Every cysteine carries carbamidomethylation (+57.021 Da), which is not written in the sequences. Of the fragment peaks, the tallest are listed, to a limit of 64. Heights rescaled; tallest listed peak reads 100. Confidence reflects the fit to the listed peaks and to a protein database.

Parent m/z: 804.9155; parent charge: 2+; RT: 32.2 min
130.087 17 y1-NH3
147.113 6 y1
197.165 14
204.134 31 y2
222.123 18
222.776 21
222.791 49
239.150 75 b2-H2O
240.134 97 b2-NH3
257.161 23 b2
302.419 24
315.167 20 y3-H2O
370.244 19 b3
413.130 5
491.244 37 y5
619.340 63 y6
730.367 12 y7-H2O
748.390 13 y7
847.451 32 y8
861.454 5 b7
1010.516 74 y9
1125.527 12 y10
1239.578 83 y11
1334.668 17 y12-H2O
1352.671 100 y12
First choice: KQINDYVEKGTQ[Deamidated]GK
ID confidence: good, 95%
Not ruled out: none
PTMs: deamidation on Q12; Calculated monoisotopic mass: 1607.8155 Da; Mass error: +0.6 ppm; Bond coverage: 10 of 13; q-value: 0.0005; Protein match: Alpha-1-antitrypsin (SERPINA1, P01009); Protein's organism: Homo sapiens; Neutral mass: 1607.816 Da; Order not fixed by the main ion series: K1-Q2, G10-Q12

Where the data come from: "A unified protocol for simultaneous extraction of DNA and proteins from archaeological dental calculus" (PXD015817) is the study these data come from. The sample was sourced from Homo sapiens. The enzyme used for digestion was trypsin. Instrument used: Q Exactive.